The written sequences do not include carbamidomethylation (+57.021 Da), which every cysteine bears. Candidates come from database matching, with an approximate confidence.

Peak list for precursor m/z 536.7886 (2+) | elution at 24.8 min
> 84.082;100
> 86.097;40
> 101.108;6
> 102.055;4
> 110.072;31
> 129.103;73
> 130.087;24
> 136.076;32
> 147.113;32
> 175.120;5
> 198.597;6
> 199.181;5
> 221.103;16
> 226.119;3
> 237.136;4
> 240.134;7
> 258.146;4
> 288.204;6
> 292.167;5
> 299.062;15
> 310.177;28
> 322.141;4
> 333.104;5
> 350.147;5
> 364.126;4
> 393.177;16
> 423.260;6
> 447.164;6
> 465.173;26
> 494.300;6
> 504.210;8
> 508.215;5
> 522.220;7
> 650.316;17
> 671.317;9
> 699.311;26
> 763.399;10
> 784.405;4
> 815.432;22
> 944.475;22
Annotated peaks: {"84.08": "imm(K-NH3)", "129.10": "y1-H2O", "86.10": "imm(L/I)", "136.08": "imm(Y)", "147.11": "y1", "310.18": "y2", "130.09": "y1-NH3", "815.43": "y7", "944.48": "y8", "650.32": "b6", "393.18": "int GTYA", "763.40": "b7", "240.13": "b2-H2O", "101.11": "a1", "494.30": "y4", "423.26": "y3", "292.17": "y2-H2O", "322.14": "int GTY", "102.06": "imm(E)", "258.15": "b2"}
Suggested sequence: KEGTYAIYK (prob. 99%)
Error: +2.4 ppm
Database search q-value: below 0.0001
Source protein: Glutamate dehydrogenase (gluD, A0A0B7GUB4)
Residues: 247-255
Order not fixed by the main ion series: G3-Y5

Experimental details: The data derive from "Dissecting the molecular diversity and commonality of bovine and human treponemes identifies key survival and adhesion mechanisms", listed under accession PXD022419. Sample details: organism: Treponema phagedenis; material: cell pellet. Enzymatic digestion was performed using trypsin. Mass spectrometer used: Q Exactive.